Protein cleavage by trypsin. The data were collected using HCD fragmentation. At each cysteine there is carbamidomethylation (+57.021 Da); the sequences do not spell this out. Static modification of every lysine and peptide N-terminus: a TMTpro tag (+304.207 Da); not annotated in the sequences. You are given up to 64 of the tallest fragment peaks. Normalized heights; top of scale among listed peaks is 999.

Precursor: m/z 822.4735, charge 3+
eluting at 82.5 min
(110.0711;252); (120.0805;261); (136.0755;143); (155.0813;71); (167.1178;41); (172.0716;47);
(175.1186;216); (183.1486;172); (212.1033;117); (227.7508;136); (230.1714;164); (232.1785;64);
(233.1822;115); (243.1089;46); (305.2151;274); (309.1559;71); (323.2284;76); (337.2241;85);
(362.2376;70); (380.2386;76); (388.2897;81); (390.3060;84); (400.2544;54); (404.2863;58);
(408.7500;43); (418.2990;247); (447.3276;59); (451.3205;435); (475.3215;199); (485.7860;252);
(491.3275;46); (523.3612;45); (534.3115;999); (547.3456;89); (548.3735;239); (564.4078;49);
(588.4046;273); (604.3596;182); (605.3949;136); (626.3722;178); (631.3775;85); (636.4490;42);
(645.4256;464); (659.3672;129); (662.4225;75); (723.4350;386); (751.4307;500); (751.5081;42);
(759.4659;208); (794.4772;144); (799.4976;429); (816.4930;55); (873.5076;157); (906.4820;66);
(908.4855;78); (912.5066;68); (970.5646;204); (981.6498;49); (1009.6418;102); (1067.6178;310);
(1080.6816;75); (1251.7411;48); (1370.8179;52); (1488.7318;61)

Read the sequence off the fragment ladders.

In neutral form, the 3+ precursor at m/z 822.4735 has a mass of 2464.399 Da.

In the y series, reading runs from the C-terminus and begins at water plus a proton (19.018):
y1 451.3205: +432.3027 = K(+304.21)
y2 548.3735: +97.0530 = P
y3 605.3949: +57.0214 = G
y4 662.4225: +57.0276 = G
y5 759.4659: +97.0434 = P
y6 816.4930: +57.0271 = G
y7 873.5076: +57.0146 = G
y8 970.5646: +97.0570 = P
y9 1067.6178: +97.0532 = P
From: last y ion; to: whole peptide (MH+); difference: 1397.79 = a gap, not read here

The b ladder begins at 1.007 (a proton) and is read from the N-terminus:
b1 362.2376: +361.2303 = G with the terminal +304.21
b2 475.3215: +113.0839 = L/I
b3 588.4046: +113.0831 = L/I
b4 645.4256: +57.0210 = G
b6 799.4976: +154.0720 = a gap that may be G + P (this step gives no order)
b8 1009.6418: +210.1442 = a gap that may be L/I + P (this step gives no order)
b9 1080.6816: +71.0398 = A
b11 1251.7411: +171.0595 = a gap that may be G + N (this step gives no order)

Across the two ladders, b 1251.7411 to the complement of y 1067.6178: 147.05 = F

Reading, N- to C-terminus: GLLG(154.0720 Da)(210.1442 Da)A(171.0595 Da)FPPGGPGGPK (unresolved stretches are given as masses). Each L may be isoleucine.

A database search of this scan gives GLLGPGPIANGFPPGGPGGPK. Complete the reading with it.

- PG: calculated 154.074, observed 154.0720
- PI: calculated 210.137, observed 210.1442
- NG: calculated 171.064, observed 171.0595
The whole peptide comes to 2464.409 Da, against 2464.399 measured.

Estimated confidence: firm
Peak annotations: 451.32 (y1); 548.37 (y2); 605.39 (y3); 662.42 (y4); 759.47 (y5); 380.24 (y5++); 816.49 (y6); 408.75 (y6++); 873.51 (y7); 970.56 (y8); 485.79 (y8++); 1067.62 (y9); 534.31 (y9++); 362.24 (b1); 475.32 (b2); 588.40 (b3); 645.43 (b4); 799.50 (b6); 1009.64 (b8); 1080.68 (b9); 1251.74 (b11); 447.33 (a2); 155.08 (internal GP); 172.07 (internal NG); 212.10 (internal GPG); 243.11 (internal ANG); 309.16 (internal GPGP); 120.08 (immonium F); 305.22 (intact tag)